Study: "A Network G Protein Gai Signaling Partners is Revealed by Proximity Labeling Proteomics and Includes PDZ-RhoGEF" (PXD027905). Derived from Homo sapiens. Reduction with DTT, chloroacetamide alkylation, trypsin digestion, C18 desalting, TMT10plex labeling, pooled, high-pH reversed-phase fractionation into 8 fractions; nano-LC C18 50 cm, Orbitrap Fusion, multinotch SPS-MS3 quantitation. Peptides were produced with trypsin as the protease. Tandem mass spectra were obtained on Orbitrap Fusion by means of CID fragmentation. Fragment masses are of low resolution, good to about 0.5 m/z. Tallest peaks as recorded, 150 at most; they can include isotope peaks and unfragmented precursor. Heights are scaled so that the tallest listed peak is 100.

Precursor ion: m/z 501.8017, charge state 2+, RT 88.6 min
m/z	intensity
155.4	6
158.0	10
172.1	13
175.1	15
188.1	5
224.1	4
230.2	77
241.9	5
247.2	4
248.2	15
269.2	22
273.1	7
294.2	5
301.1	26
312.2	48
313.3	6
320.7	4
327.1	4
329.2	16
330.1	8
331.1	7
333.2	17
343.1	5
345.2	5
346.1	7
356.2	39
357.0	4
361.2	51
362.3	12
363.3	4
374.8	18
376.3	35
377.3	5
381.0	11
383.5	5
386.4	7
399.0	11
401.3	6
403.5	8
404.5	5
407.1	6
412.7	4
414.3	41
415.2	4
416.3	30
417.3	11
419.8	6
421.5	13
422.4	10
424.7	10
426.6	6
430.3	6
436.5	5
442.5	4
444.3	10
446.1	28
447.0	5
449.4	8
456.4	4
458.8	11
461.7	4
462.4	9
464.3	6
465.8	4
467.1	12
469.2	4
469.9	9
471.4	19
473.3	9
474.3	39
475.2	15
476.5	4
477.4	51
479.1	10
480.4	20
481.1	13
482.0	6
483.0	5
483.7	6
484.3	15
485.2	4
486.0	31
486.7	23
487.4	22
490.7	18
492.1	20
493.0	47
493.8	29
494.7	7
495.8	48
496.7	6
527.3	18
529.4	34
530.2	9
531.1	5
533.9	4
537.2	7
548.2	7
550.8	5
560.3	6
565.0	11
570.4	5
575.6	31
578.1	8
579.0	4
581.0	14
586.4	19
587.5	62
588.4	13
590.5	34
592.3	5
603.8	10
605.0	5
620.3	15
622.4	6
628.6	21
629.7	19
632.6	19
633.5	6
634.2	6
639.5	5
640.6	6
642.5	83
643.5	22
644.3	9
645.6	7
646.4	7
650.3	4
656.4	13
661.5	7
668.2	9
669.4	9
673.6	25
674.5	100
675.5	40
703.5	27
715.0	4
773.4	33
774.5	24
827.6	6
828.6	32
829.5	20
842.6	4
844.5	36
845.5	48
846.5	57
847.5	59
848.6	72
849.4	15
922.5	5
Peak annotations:
- 674.5: b4
- 642.5: y6
- 587.5: b3
- 361.2: b1
- 493.0: precursor-H2O 2+
- 675.5: b4 isotope
- 474.3: b2
- 529.4: y5
- 828.6: b6
- 416.3: y4
- 643.5: y6 isotope
- 829.5: b6 isotope
- 333.2: a1
- 329.2: y3
- 475.2: b2 isotope
- 175.1: y1
- 588.4: b3 isotope
- 362.3: b1 isotope
- 417.3: y4 isotope
- 530.2: y5 isotope
- 456.4: b2-H2O
Peptide matches:
  [TMT6plex]-MIISPGR - 0.90
  [TMT6plex]-MLLSPGR - 0.05
These differ only by I and L, which have the same mass.
Calculated mass: 1001.5895 Da | Matched intensity: 27% | Bonds covered: 5 of 6